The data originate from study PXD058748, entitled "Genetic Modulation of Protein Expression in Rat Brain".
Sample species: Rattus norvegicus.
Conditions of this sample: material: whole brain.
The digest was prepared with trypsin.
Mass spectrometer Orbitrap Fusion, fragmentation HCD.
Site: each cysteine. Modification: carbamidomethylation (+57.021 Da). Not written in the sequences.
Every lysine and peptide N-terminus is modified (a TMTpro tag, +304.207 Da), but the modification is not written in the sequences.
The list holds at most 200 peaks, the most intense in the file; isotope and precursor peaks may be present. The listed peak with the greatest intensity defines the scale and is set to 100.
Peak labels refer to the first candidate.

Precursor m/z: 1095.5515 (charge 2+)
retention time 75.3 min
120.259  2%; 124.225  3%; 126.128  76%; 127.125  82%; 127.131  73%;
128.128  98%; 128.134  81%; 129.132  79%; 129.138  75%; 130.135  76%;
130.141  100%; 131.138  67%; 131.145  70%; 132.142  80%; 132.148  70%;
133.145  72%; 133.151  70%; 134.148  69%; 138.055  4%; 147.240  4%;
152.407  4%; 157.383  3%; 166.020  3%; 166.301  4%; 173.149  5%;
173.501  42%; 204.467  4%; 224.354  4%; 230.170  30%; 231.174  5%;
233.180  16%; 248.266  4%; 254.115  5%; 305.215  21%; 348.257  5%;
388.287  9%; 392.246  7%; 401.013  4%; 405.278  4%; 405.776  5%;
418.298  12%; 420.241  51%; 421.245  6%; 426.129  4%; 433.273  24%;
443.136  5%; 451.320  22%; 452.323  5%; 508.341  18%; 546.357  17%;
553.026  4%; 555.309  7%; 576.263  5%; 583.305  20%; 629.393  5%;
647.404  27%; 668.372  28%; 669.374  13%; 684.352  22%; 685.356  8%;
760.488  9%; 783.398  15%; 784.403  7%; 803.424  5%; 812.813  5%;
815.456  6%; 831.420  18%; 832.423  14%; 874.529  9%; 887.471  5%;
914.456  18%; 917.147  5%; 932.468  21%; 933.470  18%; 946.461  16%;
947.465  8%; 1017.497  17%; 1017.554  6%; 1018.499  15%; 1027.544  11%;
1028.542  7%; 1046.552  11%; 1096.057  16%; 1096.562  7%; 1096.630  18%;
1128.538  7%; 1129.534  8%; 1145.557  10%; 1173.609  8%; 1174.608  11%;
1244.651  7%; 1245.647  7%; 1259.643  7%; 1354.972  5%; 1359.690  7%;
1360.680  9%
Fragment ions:
451.320: y1 +K
508.341: y2 +G
668.372: y3 +C
783.398: y4 +D
946.461: y5 +Y
1017.497: y6 +A
1145.557: y7 +Q
1359.690: y9 +TI
420.241: b1 +D
583.305: b2 +Y
684.352: b3 +T
831.420: b4 +F
932.468: b5 +T
1173.609: b7 +IQ
1244.651: b8 +A
1128.538: y7-NH3
914.456: b5-H2O
1027.544: b6-H2O
392.246: a1
555.309: a2
803.424: a4
305.215: intact tag
126.128: reporter ion
127.125: reporter ion
127.131: reporter ion
128.128: reporter ion
128.134: reporter ion
129.132: reporter ion
129.138: reporter ion
130.135: reporter ion
130.141: reporter ion
131.138: reporter ion
131.145: reporter ion
132.142: reporter ion
132.148: reporter ion
133.145: reporter ion
133.151: reporter ion
134.148: reporter ion
421.245: b1 iso1
452.323: y1 iso1
669.374: y3 iso1
685.356: b3 iso1
784.403: y4 iso1
832.423: b4 iso1
933.470: b5 iso1
947.465: y5 iso1
1018.499: y6 iso1
1028.542: b6-H2O iso1
1129.534: y7-NH3 iso1
1174.608: b7 iso1
1245.647: b8 iso1
Peptide call: DYTFTIQAYDCGK (prob. 0.99)
Mods: only the fixed ones | Molecular formula: C86[13C]14H150N18[15N]4O30S | Calculated monoisotopic mass: 2189.0960 Da | Mass error: -3.4 ppm | Share of listed intensity explained: 82% | Cleavages seen: 12 of 12 | Protein match: Calsyntenin-1 (Clstn1, Q6Q0N0) | Position in protein: 113-125 | Protein's organism: Rattus norvegicus | Measured neutral mass: 2189.088 Da